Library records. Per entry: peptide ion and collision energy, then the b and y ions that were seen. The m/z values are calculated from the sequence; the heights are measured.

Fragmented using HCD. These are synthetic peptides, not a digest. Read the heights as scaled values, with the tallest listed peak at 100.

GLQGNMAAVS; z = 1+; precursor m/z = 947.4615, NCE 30
171.113 29 b2
299.171 61 b3
347.193 3 y4
356.193 26 b4
470.236 29 b5
601.276 100 b6
672.313 69 b7
743.350 74 b8
777.356 6 y8
842.419 42 b9

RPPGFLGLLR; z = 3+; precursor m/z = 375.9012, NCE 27
175.119 9 y1
201.147 1 y3++
254.161 3 b2
286.200 2 y5++
288.203 13 y2
334.698 4 b6++
363.208 1 b7++
401.287 8 y3
408.235 30 b4
458.309 100 y4
476.292 5 b9++
555.304 66 b5
571.393 16 y5
668.388 2 b6
725.409 3 b7

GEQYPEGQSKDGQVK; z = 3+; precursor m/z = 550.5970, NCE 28
147.113 2 y1
187.071 14 b2
315.130 15 b3
431.261 3 y4
473.751 6 y9++
478.193 3 b4
538.273 4 y10++
546.288 2 y5
586.799 100 y11++
668.331 46 y12++
732.360 10 y13++
761.415 2 y7
946.495 3 y9
1172.591 3 y11

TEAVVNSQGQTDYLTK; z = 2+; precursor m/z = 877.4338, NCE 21
147.113 15 y1
231.098 14 b2
248.160 28 y2
302.135 48 b3
361.245 22 y3
401.203 94 b4
500.271 61 b5
524.308 16 y4
614.314 25 b6
639.335 11 y5
677.336 11 y12++
701.346 13 b7
726.870 21 y13++
740.383 27 y6
762.389 45 y14++
829.405 25 b8
868.441 83 y7
886.427 7 b9
925.463 74 y8
1014.485 12 b10
1053.521 25 y9
1115.533 5 b11
1140.553 48 y10
1230.560 9 b12
1254.596 100 y11
1353.664 70 y12
1393.623 8 b13
1452.733 7 y13
1506.707 9 b14
1523.770 3 y14
1607.755 1 b15

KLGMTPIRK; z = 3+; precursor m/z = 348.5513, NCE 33
147.113 6 y1
242.186 2 b2
257.179 24 y4++
299.208 9 b3
303.214 13 y2
307.703 3 y5++
401.734 1 y7++
416.298 32 y3
430.248 10 b4
513.351 100 y4
531.296 2 b5
614.398 16 y5
745.439 4 y6
802.460 13 y7

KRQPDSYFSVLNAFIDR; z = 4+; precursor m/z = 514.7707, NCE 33
175.119 42 y1
202.119 3 y3++
207.135 1 b3++
275.653 9 y4++
285.203 2 b2
290.146 27 y2
311.171 2 y5++
313.174 4 b5++
356.690 1 b6++
368.193 3 y6++
370.517 2 b9+++
403.230 100 y3
413.262 2 b3
424.735 3 y7++
438.222 9 b7++
441.235 1 b11+++
479.249 1 b12+++
502.928 4 b13+++
511.756 18 b8++
550.298 85 y4
555.272 51 b9++
591.319 19 y10++
604.807 71 b10++
621.336 47 y5
625.342 6 b5
661.349 20 b11++
712.374 2 b6
718.370 28 b12++
735.378 52 y6
753.889 6 b13++
848.462 5 y7
875.437 3 b7
1022.505 2 b8
1109.537 2 b9
1208.606 2 b10

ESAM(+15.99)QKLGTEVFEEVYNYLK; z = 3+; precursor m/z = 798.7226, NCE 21
147.113 34 y1
260.197 19 y2
423.260 16 y3
546.255 47 b10++
595.790 85 b11++
602.798 44 y9++
652.332 10 y10++
669.324 52 b12++
691.308 6 b6
700.366 100 y5
716.853 6 y11++
733.845 55 b13++
767.377 9 y12++
804.392 13 b7
847.901 53 b15++
916.477 9 y15++
928.477 74 y7
962.461 6 b9
980.507 5 y16++
986.454 11 b17++
1057.520 86 y8
1067.985 17 b18++
1089.543 12 y18++
1124.528 20 b19++
1190.572 22 b11
1204.589 88 y9